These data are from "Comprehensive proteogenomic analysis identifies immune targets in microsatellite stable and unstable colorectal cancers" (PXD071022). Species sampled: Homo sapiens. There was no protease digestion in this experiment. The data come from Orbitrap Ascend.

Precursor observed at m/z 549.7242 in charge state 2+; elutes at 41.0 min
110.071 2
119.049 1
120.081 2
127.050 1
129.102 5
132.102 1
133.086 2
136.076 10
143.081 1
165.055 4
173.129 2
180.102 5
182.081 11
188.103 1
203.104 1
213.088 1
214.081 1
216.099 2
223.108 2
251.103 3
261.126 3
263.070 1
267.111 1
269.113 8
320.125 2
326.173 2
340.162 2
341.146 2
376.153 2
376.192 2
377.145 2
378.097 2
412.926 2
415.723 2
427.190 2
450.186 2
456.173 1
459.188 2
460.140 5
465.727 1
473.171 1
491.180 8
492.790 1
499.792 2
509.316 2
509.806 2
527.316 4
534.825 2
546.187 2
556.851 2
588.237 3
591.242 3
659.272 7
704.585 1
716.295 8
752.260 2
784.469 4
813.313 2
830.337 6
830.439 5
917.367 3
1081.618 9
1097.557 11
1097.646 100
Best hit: IM(ox)DDPAGNSY
Match confidence: high, 99%
Precursor error: +0.3 ppm
Backbone bonds with an ion: 8 of 9
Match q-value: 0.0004
Taxon: Homo sapiens
Neutral mass: 1097.434 Da
Residues whose order the peaks leave open: I1-M2
Interpreted peaks:
136.08	Imm-Y
182.08	y1
251.10	y2-H2O
261.13	b2
269.11	y2
340.16	internal PAGN
341.15	internal DPAG
376.15	b3
378.10	internal M(ox)DD
473.17	b4-H2O
491.18	b4
588.24	b5
591.24	y6-NH3
659.27	b6
716.30	b7
813.31	b8-NH3
830.34	b8
917.37	b9